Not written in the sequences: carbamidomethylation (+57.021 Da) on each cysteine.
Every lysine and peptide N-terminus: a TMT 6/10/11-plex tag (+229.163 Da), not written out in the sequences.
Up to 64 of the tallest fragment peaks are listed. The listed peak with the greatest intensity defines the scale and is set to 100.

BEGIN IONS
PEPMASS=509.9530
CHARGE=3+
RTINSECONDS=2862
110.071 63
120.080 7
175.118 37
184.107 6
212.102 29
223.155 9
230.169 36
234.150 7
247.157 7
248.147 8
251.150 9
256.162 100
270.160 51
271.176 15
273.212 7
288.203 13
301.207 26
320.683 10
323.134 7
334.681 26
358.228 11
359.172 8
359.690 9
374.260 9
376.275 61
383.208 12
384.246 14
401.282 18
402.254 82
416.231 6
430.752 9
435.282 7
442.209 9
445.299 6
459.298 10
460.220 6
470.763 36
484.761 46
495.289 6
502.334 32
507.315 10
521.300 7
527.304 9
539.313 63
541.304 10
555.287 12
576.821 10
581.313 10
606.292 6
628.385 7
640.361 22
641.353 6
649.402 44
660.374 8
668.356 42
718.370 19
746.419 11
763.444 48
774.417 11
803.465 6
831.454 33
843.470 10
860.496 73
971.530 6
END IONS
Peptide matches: {"ATHEPNFTIIR": 0.99}
Modifications: only the fixed ones; Monoisotopic mass: 1526.8408 Da; Intensity explained: 62%; Cleavages seen: 10 of 10; Residues whose order the peaks leave open: none
Peak annotations:
402.254 b2
860.496 y7
110.071 immonium H
539.313 b3
270.160 b3++
763.444 y6
649.402 y5
668.356 b4
175.118 y1
230.169 tag ion
502.334 y4
212.102 internal-PN
334.681 b4++
301.207 b1
640.361 a4
401.282 y3
271.176 y2-NH3
384.246 b2-H2O
288.203 y2
555.287 b8-H2O++
383.208 b5++
746.419 y6-NH3
843.470 y7-NH3
374.260 a2
430.752 y7++
359.172 internal-PNF
521.300 b3-H2O
120.080 immonium F
273.212 a1
971.530 y8-H2O
184.107 internal-PN-CO
460.220 internal-PNFT

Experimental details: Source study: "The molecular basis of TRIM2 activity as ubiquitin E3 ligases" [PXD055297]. Species in the dataset: Homo sapiens and Mus musculus. Recorded for this sample: method: TMT isobaric labelling, high pH reversed-phase fractionation, nanoLC-MS/MS DDA; fraction: fraction 10. Protein cleavage by trypsin. Fragmentation method: HCD.